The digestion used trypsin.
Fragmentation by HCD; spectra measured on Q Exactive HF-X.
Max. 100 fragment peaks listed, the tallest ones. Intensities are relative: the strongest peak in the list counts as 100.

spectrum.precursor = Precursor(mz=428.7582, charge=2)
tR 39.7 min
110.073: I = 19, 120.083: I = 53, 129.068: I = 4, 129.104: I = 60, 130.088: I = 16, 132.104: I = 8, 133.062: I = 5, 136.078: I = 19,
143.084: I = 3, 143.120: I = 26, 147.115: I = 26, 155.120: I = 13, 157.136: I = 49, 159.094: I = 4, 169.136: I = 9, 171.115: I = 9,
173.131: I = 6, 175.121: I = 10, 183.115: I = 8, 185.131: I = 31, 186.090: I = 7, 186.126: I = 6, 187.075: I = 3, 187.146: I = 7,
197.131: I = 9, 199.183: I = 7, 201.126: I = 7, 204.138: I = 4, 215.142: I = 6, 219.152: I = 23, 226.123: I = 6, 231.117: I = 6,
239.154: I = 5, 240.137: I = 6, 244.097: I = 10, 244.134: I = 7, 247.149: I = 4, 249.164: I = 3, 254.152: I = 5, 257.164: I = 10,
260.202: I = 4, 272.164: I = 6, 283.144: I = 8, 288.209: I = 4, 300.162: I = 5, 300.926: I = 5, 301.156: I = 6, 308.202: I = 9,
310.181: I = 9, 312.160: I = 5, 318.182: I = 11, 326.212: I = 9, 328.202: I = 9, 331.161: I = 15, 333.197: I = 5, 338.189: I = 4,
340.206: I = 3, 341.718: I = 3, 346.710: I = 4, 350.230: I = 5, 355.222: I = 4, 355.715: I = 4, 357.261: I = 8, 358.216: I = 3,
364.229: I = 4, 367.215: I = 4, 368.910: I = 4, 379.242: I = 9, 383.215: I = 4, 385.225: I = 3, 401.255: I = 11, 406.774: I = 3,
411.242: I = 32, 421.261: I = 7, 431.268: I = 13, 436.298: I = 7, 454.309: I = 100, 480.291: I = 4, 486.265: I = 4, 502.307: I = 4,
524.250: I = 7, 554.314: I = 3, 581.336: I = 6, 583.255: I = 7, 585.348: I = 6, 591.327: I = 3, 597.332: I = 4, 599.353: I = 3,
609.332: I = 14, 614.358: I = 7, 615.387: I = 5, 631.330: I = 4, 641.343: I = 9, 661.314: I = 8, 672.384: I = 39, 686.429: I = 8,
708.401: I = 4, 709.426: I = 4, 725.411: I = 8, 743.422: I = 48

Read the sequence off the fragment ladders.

The precursor is at m/z 428.7582, its charge is 2+, and its neutral mass is 855.502 Da.

We read the y series from the C-terminus, starting from water plus a proton (19.018):
y1 147.115: +128.097 = K
y2 260.202: +113.087 = L/I
y4 454.309: +194.107 = a gap consistent with P + P
y5 585.348: +131.039 = M
y6 672.384: +87.036 = S
y7 743.422: +71.038 = A
Step from the final y ion to the whole peptide (MH+): 113.09 = L/I

b-ion series, N-terminus onward, starting at 1.007 (a proton):
b2 185.131: +184.124 = possibly A + L/I
b3 272.164: +87.033 = S

So far the sequence reads LASM(194.107 Da)LK, with masses in place of the unread parts. L = Leu or Ile.

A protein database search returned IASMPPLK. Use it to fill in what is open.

PP weighs 194.106, for the gap of 194.107.
Its calculated mass is 855.489 Da, and the precursor gives 855.502.

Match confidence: 0.99
Matched peaks:
| m/z | ion |
|---|---|
| 147.115 | y1 |
| 260.202 | y2 |
| 454.309 | y4 |
| 585.348 | y5 |
| 672.384 | y6 |
| 743.422 | y7 |
| 185.131 | b2 |
| 272.164 | b3 |
| 129.104 | y1-18 |
| 130.088 | y1-17 |
| 436.298 | y4-18 |
| 725.411 | y7-18 |
| 254.152 | b3-18 |
| 157.136 | a2 |
| 308.202 | int. PPL |